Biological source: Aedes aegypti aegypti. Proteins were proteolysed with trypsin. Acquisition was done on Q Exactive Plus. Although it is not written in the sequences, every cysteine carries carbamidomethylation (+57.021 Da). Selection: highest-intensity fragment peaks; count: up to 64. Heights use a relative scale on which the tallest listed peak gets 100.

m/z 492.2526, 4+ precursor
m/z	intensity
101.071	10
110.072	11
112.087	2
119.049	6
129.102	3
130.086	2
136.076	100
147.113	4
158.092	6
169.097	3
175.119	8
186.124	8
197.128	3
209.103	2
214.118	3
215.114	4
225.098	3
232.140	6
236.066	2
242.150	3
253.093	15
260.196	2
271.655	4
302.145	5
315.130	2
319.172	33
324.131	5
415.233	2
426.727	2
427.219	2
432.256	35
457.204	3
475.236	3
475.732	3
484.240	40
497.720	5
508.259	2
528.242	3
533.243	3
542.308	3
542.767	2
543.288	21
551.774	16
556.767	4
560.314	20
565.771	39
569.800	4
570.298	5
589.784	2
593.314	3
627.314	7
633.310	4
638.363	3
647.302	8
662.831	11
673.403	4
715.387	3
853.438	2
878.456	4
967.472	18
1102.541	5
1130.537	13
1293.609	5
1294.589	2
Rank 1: DHAIRPYNYYLQLSGR (99%)
Modified residues: none
Formula: C89H132N26O25
Matched intensity: 79%
Precursor neutral mass: 1964.981 Da
What each peak is:
* 136.076 = imm(Y)
* 484.240 = b8^2
* 565.771 = b9^2
* 432.256 = y4
* 319.172 = y3
* 543.288 = y5-NH3
* 560.314 = y5
* 967.472 = b8
* 253.093 = b2
* 1130.537 = b9
* 110.072 = imm(H)
* 101.071 = imm(Q)
* 175.119 = y1
* 647.302 = b10^2
* 158.092 = y1-NH3
* 232.140 = y2
* 324.131 = b3
* 1102.541 = a9
* 302.145 = y3-NH3
* 1293.609 = b10
* 271.655 = y5-H2O^2
* 673.403 = y6
* 215.114 = y2-NH3
* 556.767 = b9-H2O^2
* 542.308 = y5-H2O
* 225.098 = a2
* 242.150 = int LQ
* 475.732 = b8-NH3^2
* 593.314 = b5
* 475.236 = b8-H2O^2
* 415.233 = y4-NH3
* 209.103 = int HA
* 853.438 = b7
* 427.219 = b7^2
* 112.087 = imm(R-NH3)